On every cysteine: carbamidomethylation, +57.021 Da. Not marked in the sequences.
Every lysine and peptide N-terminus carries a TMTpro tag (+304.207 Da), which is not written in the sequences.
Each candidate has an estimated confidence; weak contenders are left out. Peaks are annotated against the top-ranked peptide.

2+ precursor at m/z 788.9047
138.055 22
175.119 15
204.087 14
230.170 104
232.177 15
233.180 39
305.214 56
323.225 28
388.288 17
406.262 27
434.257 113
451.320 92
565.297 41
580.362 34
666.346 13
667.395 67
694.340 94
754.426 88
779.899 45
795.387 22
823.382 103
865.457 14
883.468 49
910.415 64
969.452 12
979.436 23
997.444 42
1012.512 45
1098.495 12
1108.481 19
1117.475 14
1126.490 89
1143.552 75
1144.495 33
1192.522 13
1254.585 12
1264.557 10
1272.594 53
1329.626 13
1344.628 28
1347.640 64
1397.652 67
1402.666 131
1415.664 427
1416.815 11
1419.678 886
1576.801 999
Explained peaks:
  305.214 tag ion
  406.262 a(1)
  434.257 b(1)
  451.320 y(1)
  565.297 b(2)
  580.362 y(2)
  666.346 a(3)
  667.395 y(3)
  694.340 b(3)
  754.426 y(4)
  779.899 precursor-H2O++
  795.387 a(4)
  823.382 b(4)
  865.457 y(5)-H2O
  883.468 y(5)
  910.415 b(5)
  969.452 a(6)
  979.436 b(6)-H2O
  997.444 b(6)
  1012.512 y(6)
  1098.495 a(7)
  1108.481 b(7)-H2O
  1126.490 b(7)
  1143.552 y(7)
  1576.801 precursor
Peptide call: EMEESSEK
Reliability: confident
Modifications: only the fixed ones
Elemental formula: C53[13C]14H111N11[15N]4O25S
Precursor error: +0.1 ppm
Cleavages seen: 7 of 7
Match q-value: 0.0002
Source protein: Caveolae-associated protein 2 (Cavin2, Q66H98)
Location: 397-404
Organism: Rattus norvegicus

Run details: The sample material stems from Rattus norvegicus. Experimental condition: material: hippocampus; time: young adult (8 weeks old at start); tmt mix: ethanol gavage and water gavage rats; fraction: 8. The protein sample was treated with trypsin for digestion. The experiment used Q Exactive HF as its mass spectrometer.